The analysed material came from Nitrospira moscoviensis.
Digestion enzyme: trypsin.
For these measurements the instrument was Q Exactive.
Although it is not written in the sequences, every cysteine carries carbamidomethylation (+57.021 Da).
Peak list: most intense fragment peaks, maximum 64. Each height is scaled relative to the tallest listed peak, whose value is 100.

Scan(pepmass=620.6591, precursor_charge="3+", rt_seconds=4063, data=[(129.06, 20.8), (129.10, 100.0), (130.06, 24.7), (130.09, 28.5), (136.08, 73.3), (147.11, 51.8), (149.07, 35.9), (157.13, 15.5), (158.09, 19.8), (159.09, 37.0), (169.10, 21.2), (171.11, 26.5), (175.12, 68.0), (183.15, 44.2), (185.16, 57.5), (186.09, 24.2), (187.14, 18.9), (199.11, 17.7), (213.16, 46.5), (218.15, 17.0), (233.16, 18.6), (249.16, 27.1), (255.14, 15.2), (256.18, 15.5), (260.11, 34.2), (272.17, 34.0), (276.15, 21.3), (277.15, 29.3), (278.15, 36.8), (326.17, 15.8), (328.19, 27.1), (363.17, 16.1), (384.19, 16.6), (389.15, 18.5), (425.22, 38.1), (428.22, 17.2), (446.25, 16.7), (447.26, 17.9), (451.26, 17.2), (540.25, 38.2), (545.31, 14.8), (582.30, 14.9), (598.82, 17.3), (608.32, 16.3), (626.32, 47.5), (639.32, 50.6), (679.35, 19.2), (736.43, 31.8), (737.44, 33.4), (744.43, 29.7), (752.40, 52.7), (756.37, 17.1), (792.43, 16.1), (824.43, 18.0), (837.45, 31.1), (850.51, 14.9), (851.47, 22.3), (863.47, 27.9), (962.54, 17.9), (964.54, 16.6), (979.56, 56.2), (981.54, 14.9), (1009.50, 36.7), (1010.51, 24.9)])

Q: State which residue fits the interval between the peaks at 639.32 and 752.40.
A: The observed gap, 113.08, agrees with the residue mass of leucine or isoleucine (L/I), 113.08.

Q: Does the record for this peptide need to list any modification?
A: No, nothing to report.

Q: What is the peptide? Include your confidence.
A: GDVRPTPTGQVIVDFMK (confidence 99%)

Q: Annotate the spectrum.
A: 129.10 is y1-H2O, 752.40 is y6, 147.11 is y1, 639.32 is y5, 626.32 is b6, 540.25 is y4, 425.22 is y3, 278.15 is y2, 1009.50 is b10, 130.09 is y1-NH3, 328.19 is internal-IVD, 851.47 is y7, 824.43 is b8, 428.22 is b4, 384.19 is internal-PTGQ, 608.32 is b6-H2O